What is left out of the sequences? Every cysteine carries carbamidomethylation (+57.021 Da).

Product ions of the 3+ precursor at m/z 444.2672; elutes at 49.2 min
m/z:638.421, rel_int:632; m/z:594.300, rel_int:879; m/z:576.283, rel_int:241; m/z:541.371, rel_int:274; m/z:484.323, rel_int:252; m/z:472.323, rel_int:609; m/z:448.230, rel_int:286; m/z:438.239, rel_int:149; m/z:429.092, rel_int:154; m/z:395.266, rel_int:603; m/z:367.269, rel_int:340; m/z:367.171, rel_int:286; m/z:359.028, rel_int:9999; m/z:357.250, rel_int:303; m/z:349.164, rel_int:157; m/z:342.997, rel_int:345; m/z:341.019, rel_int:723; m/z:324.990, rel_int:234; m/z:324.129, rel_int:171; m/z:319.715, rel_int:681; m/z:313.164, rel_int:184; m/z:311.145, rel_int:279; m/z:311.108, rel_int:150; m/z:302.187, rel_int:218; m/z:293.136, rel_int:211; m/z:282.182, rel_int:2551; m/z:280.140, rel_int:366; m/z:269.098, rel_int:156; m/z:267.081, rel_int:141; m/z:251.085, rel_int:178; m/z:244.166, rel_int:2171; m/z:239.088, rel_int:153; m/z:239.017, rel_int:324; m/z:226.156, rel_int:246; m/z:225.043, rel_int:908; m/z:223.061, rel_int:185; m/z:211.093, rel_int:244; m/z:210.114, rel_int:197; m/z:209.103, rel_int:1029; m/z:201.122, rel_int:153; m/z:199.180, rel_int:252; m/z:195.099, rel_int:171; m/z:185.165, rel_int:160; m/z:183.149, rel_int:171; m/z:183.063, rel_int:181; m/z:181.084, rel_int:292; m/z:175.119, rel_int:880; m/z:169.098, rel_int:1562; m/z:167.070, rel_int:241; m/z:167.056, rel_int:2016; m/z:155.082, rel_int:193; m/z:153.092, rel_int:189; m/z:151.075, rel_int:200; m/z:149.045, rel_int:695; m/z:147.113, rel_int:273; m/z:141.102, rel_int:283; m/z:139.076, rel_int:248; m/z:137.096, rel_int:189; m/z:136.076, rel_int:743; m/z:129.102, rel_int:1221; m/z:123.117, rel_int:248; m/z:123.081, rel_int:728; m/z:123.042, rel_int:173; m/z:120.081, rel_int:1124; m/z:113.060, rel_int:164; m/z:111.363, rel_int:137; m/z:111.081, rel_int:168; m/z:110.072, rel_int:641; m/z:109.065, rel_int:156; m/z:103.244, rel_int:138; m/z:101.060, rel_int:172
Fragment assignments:
147.113  y1+
244.166  y2+
357.250  y3+
541.371  y5+
638.421  y6+
319.715  y6++
209.103  b2+
280.140  b3+
367.171  b4+
594.300  b7+
129.102  y1-H2O+
226.156  y2-H2O+
349.164  b4-H2O+
448.230  b5-H2O+
576.283  b7-H2O+
110.072  immonium H
Rank 1: AHASVAGVPALLPK (prob. 99%)
Modified residues: none
Precursor mass error: +2.2 ppm
Cleavages seen: 9 of 13
Protein: Phosphoglycerate kinase (PTTT1_LOCUS21198, A0A8J9S5R0)
Organism: Phaeodactylum tricornutum

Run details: Source organism: Phaeodactylum tricornutum. Sample conditions: strain: Pt1 CCMP2561; material: cells; time: 7 days. Digestion enzyme: trypsin. Note that the data were acquired on Q Exactive HF with HCD fragmentation.